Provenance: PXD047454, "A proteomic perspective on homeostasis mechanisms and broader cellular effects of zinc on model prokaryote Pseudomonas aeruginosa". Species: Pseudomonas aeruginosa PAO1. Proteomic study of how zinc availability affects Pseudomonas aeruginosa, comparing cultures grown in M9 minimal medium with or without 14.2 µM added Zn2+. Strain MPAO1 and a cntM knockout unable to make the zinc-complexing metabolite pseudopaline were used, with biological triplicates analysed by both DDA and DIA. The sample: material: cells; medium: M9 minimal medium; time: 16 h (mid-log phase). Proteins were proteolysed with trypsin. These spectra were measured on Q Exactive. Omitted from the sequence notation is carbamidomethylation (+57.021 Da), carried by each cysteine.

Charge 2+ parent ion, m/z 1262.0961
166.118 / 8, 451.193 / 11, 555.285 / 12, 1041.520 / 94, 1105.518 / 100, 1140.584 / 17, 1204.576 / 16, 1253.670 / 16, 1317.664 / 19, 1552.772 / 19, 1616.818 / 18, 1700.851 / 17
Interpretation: LAGMEEEFGEILVPTEEVVEM(ox)R (low, 60%)
Precursor neutral mass: 2522.178 Da
What each peak is:
* 451.193 = y3 +EM(ox)R
* 1105.518 = y9
* 1204.576 = y10 +V
* 1317.664 = y11 +L
* 1616.818 = y14 +GEI
* 1041.520 = y9-CH4SO
* 1140.584 = y10-CH4SO
* 1253.670 = y11-CH4SO